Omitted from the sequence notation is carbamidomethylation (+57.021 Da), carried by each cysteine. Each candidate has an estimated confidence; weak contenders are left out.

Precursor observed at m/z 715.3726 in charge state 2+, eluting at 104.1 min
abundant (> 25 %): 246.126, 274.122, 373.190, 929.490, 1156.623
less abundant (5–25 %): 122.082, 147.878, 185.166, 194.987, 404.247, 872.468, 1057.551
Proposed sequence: CLVQGPEEITGVK
Reliability: 90%
Runners-up: none
Formula: C61H104N16O21S
Matched intensity: 89%
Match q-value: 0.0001
Fragment annotation:
m/z 246.126: a2
m/z 274.122: b2
m/z 373.190: b3
m/z 404.247: y4
m/z 872.468: y8
m/z 929.490: y9
m/z 1057.551: y10
m/z 1156.623: y11

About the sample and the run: Conditions of this sample: organism: Thalassiosira pseudonana; strain: CCMP1335; material: whole cells; treatment: zinc added (no cobalt); time: log phase; medium: EDTA-buffered trace metal seawater medium. Protease for the digest: trypsin. Instrument for these spectra: Q Exactive.